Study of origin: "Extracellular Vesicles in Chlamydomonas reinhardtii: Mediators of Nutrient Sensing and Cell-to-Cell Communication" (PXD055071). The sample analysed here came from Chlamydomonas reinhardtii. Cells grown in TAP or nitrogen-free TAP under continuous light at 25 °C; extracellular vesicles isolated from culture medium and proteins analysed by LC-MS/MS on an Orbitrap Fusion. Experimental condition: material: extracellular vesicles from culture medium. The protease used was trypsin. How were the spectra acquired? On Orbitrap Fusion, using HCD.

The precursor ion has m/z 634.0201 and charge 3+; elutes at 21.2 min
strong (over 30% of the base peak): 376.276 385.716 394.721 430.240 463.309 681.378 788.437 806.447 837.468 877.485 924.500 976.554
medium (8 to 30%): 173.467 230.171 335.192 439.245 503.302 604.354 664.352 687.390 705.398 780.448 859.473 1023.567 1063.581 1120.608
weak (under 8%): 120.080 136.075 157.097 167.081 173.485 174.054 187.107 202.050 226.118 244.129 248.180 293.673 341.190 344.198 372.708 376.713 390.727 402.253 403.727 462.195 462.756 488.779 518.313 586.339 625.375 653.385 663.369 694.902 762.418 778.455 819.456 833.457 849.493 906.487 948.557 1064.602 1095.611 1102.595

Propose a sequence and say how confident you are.
#1 [+229.1629]-TATTTTAVSGVW[+31.9898]SK[+229.1629] - good, 90%

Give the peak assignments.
{"157.097": "internal-GV", "187.107": "internal-VS", "226.118": "internal-VSG-18", "230.171": "tag ion", "244.129": "internal-VSG", "341.190": "y3^2", "376.276": "y1", "390.727": "y4^2", "402.253": "b2", "462.756": "y6^2", "463.309": "y2", "503.302": "b3", "586.339": "b4-18", "604.354": "b4", "663.369": "y3-18", "664.352": "y3-17", "681.378": "y3", "687.390": "b5-18", "705.398": "b5", "778.455": "a6", "780.448": "y4", "788.437": "b6-18", "806.447": "b6", "819.456": "y5-18", "837.468": "y5", "849.493": "a7", "859.473": "b7-18", "877.485": "b7", "906.487": "y6-18", "924.500": "y6", "948.557": "a8", "976.554": "b8", "1023.567": "y7", "1063.581": "b9", "1102.595": "b10-18", "1120.608": "b10"}

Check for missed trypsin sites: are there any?
Missed sites: 0.

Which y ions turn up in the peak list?
y1, y2, y3, y4, y5, y6 and y7.

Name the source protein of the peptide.
Pherophorin domain-containing protein (CHLRE_09g396100v5, A0A2K3DD77), residues 95 to 108.

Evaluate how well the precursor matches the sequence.
The deviation from the calculated m/z of 634.0191 is +1.6 ppm.